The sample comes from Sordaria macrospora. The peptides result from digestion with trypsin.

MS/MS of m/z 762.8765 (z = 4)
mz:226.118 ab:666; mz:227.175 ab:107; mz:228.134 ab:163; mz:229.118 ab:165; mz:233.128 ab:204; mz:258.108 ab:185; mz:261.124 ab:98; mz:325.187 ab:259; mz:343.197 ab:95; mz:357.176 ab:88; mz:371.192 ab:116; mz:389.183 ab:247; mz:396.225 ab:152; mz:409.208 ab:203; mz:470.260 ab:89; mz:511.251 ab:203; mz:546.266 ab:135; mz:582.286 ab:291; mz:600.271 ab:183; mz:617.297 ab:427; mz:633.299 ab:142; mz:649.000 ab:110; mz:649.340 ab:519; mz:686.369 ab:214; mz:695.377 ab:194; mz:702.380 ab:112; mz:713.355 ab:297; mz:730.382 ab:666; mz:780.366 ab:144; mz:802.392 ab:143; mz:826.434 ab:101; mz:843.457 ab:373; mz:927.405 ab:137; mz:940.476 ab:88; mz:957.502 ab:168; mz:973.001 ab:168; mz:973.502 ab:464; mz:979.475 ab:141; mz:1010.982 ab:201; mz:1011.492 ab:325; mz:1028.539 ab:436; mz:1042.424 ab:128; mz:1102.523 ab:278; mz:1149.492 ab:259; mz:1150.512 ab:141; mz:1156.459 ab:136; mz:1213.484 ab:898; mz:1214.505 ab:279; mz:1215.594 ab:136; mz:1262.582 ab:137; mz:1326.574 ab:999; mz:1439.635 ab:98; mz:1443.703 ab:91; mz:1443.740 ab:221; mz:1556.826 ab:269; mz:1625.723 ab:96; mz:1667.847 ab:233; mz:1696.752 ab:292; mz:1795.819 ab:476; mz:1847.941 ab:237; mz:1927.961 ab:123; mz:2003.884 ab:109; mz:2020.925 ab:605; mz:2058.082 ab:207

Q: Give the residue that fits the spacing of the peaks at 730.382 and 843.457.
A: The spacing of 113.075 matches leucine or isoleucine (L/I), whose residue mass is 113.084.

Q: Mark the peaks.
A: y3 +FDK 409.208; y4 +H 546.266; y5 +S 633.299; y6 +F 780.366; y7 +M[+15.9949] 927.405; y8 +D 1042.424; y9 +N 1156.459; y10 +G 1213.484; y11 +L 1326.574; y12 +I 1439.635; y14 +DA 1625.723; y15 +A 1696.752; y16 +V 1795.819; y18 +PQ 2020.925; y18^2+ 1010.982; b2 +LL 227.175; b5 +EM[+15.9949]N 617.297; b6 +L 730.382; b7 +L 843.457; b8 +N 957.502; b9 +A 1028.539; y10-CH4SO 1149.492; y11-CH4SO 1262.582; y18-NH3 2003.884; b5-NH3 600.271; b6-NH3 713.355; b7-NH3 826.434; b8-NH3 940.476; b20-CH4SO 2058.082; a6 702.380; PQ internal 226.118; NL internal 228.134; ADA internal 258.108; PQV internal 325.187; VADA internal 357.176; ADAI internal 371.192; LNAP internal 396.225; PQVAD internal 511.251; PQVADA internal 582.286; y18^2+ isotope 1011.492

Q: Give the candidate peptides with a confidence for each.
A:
1. LLEM[+15.9949]NLLNAPQVADAILGNDM[+15.9949]FSHFDK [0.99]

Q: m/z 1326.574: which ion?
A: What appears at m/z 1326.574 is y11, namely the last 11 residues (LGNDMFSHFDK), charge 1+.